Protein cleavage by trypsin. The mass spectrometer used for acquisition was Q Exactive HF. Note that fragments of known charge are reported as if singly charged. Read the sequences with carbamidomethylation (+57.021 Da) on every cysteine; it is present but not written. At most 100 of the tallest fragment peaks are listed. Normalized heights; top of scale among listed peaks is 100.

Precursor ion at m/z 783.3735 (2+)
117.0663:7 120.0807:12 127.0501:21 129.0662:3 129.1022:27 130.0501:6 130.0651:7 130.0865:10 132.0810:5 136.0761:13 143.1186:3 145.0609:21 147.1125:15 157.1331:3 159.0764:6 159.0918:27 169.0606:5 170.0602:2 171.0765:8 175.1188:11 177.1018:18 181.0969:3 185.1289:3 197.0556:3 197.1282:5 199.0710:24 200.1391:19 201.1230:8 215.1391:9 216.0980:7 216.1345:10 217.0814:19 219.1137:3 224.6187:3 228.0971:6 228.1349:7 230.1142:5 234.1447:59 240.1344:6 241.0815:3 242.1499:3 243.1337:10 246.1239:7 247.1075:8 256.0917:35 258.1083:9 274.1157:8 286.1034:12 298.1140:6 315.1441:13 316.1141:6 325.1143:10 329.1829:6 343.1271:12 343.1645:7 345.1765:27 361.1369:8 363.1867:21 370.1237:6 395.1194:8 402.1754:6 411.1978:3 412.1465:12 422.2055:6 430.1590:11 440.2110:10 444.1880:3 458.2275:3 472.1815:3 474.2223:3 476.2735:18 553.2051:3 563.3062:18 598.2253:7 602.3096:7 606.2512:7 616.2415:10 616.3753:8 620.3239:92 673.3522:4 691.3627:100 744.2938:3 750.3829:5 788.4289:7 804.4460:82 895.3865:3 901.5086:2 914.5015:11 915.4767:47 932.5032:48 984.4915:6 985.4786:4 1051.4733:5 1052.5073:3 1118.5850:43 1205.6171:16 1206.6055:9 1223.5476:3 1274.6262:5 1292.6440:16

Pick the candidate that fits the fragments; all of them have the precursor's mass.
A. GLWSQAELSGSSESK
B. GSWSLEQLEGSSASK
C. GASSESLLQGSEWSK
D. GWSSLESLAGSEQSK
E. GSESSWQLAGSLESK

Pick E, GSESSWQLAGSLESK.

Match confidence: 0.99
Peak annotations:
147.1125  y1
234.1447  y2
363.1867  y3
476.2735  y4
563.3062  y5
620.3239  y6
691.3627  y7
804.4460  y8
932.5032  y9
1118.5850  y10
1205.6171  y11
1292.6440  y12
145.0609  b2
361.1369  b4
129.1022  y1-H2O
130.0865  y1-NH3
216.1345  y2-H2O
345.1765  y3-H2O
602.3096  y6-H2O
673.3522  y7-H2O
914.5015  y9-H2O
915.4767  y9-NH3
1274.6262  y12-H2O
127.0501  b2-H2O
256.0917  b3-H2O
343.1271  b4-H2O
430.1590  b5-H2O
616.2415  b6-H2O
744.2938  b7-H2O
117.0663  a2
129.0662  AG internal
157.1331  LA-CO internal
185.1289  LA internal
199.0710  SE-H2O internal
201.1230  SL internal
215.1391  LE-CO internal
216.0980  AGS internal
217.0814  SE internal
242.1499  QL internal
243.1337  LE internal
315.1441  WQ internal
329.1829  LAGS internal
402.1754  SWQ internal
159.0918  Imm-W